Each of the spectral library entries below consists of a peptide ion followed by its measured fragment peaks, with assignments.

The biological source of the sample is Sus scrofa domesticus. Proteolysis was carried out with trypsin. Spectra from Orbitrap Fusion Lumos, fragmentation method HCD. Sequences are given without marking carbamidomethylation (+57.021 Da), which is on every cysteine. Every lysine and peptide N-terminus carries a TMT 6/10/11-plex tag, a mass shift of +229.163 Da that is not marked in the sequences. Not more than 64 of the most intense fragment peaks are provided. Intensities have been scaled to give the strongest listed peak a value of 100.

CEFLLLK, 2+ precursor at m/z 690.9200
110.071 27
120.081 16 imm F
136.076 15
158.092 4
159.091 6
169.097 4
173.149 3
175.119 13
175.156 4
176.159 6
181.593 8
183.149 3
186.153 4
188.159 11
201.123 6
213.087 4
230.170 100 cleaved tag
230.177 6
248.180 14
273.212 4
301.207 5
315.259 4
319.203 4
329.238 3
331.218 3
333.200 18
343.254 8
345.197 3
358.228 3
359.212 4
362.206 9 a1
376.276 56 y1
386.261 3
390.201 16 b1
400.275 3
414.292 4
433.297 4
473.329 7
475.344 4
489.360 25 y2
491.248 12 a2
519.243 24 b2
528.334 25
602.444 14 y3
629.346 4
637.398 5
638.317 12 a3
665.393 14
666.312 36 b3
702.333 4
715.528 8 y4
742.428 3
751.400 10 a4
779.396 39 b4
862.595 6 y5
864.485 3 a5
892.479 25 b5
991.640 4 y6
1005.563 8 b6
1151.667 3
1222.706 8
1223.704 12
1225.714 4
1226.714 4
Estimated confidence: 99%